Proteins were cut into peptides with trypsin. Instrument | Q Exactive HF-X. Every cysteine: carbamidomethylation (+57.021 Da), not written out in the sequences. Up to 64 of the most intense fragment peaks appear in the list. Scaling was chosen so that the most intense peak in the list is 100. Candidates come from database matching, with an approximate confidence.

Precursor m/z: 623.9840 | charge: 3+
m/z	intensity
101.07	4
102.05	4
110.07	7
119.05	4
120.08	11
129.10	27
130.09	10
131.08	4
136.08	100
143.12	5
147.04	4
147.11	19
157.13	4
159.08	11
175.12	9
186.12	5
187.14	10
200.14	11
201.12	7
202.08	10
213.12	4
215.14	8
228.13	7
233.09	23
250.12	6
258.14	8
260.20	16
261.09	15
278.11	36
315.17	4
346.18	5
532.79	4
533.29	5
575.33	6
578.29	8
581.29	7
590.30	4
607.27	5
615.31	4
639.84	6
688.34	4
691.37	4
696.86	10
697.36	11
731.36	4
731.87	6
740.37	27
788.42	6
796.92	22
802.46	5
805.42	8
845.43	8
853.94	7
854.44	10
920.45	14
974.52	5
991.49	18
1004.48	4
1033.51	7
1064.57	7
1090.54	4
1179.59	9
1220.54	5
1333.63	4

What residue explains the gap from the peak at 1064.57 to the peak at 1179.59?
The gap equals 115.02 and corresponds to aspartate (D), which has a residue mass of 115.03.

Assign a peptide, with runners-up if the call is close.
YNLSNVDFDRKEELK
Probability correct: 0.99

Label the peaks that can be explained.
mz,ion
102.05,immonium E
120.08,immonium F
129.10,y1-H2O
130.09,y1-NH3
136.08,immonium Y
147.11,y1
200.14,int NL-CO
201.12,int LS
202.08,int SN
228.13,int NL
250.12,a2
258.14,int KE
260.20,y2
261.09,b2-NH3
278.11,b2
315.17,int NLS
532.79,y8^2
533.29,y8^2 M+1
590.30,y9^2
639.84,y10^2
688.34,y11-NH3^2
696.86,y11^2
697.36,y11^2 M+1
731.36,y12-H2O^2
731.87,y12-NH3^2
740.37,y12^2
796.92,y13^2
845.43,y14-NH3^2
853.94,y14^2
854.44,y14^2 M+1
1064.57,y8
1179.59,y9

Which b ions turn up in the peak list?
b2.

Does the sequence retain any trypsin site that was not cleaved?
Cleavage was missed after R10 and K11, for a total of 2.

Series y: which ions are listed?
y1, y2, y8, y9, y10, y11, y12, y13 and y14.

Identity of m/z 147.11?
m/z: 147.11 | Ion: y1 | Description: the last residue (K), charge 1+